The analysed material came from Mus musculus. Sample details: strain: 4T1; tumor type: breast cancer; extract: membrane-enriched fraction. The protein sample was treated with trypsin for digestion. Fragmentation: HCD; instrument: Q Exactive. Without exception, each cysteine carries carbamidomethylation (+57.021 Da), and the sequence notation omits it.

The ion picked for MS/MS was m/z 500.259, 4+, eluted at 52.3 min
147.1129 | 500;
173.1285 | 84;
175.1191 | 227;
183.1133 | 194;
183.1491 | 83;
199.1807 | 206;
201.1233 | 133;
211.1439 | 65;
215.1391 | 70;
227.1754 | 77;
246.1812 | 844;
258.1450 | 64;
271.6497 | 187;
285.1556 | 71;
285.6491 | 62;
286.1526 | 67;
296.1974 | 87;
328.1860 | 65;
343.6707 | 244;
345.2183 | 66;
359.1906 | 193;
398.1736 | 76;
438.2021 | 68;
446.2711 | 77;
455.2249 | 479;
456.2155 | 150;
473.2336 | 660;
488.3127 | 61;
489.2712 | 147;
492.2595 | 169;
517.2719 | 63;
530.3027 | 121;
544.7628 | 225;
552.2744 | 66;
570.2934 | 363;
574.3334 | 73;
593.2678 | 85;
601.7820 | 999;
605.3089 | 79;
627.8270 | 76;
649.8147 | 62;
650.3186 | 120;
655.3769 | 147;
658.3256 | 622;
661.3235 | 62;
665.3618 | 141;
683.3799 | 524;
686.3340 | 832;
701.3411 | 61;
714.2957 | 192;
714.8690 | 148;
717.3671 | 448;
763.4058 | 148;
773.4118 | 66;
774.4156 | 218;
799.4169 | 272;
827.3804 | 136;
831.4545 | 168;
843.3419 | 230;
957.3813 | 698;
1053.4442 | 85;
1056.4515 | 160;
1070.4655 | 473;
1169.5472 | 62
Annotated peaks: 147.1129 [y1], 183.1491 [int PL-CO], 199.1807 [int LL-CO], 211.1439 [int PL], 227.1754 [int LL], 246.1812 [y2], 258.1450 [b2], 285.6491 [b5++], 455.2249 [b4-H2O], 456.2155 [b4-NH3], 473.2336 [b4], 489.2712 [y4], 544.7628 [y9++], 552.2744 [b5-H2O], 570.2934 [b5], 593.2678 [y10-NH3++], 601.7820 [y10++], 649.8147 [y11-NH3++], 655.3769 [a6], 658.3256 [y11++], 665.3618 [b6-H2O], 683.3799 [b6], 701.3411 [y6], 714.8690 [y12++], 763.4058 [y13++]
Suggested sequence: KENTPLLNCARPDQDVK
Conf.: high
Other possibilities: none close
Formula: C83H140N26O29S | Theoretical neutral mass: 1997.0000 Da | Share of listed intensity explained: 51% | Protein match: Ephrin-B2 (Efnb2, P52800) | Protein's organism: Mus musculus | Precursor neutral mass: 1997.007 Da | Residues whose order the peaks leave open: K1-E2, N3-T4, C9-R11, P12-D13, Q14-D15